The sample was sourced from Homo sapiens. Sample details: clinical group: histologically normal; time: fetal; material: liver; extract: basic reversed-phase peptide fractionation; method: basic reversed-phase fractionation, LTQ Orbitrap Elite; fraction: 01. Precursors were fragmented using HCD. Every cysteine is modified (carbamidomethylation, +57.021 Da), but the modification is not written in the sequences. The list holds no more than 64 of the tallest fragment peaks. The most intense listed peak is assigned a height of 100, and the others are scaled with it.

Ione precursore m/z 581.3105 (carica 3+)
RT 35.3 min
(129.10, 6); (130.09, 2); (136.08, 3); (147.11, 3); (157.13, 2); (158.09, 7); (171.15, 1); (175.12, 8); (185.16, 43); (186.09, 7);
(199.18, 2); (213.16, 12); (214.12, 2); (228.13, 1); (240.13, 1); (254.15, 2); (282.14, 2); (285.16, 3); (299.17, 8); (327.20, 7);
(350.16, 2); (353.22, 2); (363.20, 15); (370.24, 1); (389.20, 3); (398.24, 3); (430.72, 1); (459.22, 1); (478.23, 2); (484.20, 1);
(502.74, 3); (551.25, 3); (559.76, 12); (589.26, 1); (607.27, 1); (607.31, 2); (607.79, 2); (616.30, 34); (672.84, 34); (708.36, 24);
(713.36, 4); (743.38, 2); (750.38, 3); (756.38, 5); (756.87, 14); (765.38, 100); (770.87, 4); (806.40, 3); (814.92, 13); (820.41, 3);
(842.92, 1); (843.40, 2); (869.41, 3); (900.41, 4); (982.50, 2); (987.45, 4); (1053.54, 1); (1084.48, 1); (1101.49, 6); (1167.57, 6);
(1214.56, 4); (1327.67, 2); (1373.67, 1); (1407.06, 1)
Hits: {"LVNAIINSGPREDSTR": 0.99}
PTMs: none | Theoretical neutral mass: 1740.9119 Da | Mass error: -1.3 ppm | Bond coverage: 13 of 15 | From protein: Small ribosomal subunit protein uS7 (RPS5, P46782) | Measured neutral mass: 1740.910 Da
Annotation: 765.38 (y14++); 185.16 (a2); 672.84 (y12++); 616.30 (y11++); 708.36 (y13++); 363.20 (y3); 756.87 (y14-NH3++); 814.92 (y15++); 213.16 (b2); 559.76 (y10++); 299.17 (internal NAI); 175.12 (y1); 186.09 (internal NA); 327.20 (b3); 158.09 (y1-NH3); 1101.49 (y10-NH3); 756.38 (y14-H2O++); 987.45 (y9-NH3); 900.41 (y8-NH3); 1214.56 (y11-NH3); 398.24 (b4); 502.74 (y9++); 806.40 (y15-NH3++); 551.25 (y10-NH3++); 285.16 (internal VNA); 843.40 (y7-NH3); 478.23 (y4); 1327.67 (y12-NH3); 214.12 (internal VN); 607.79 (y11-NH3++); 459.22 (y8++); 430.72 (y7++); 370.24 (a4); 607.27 (y5); 228.13 (internal IN); 589.26 (y5-H2O)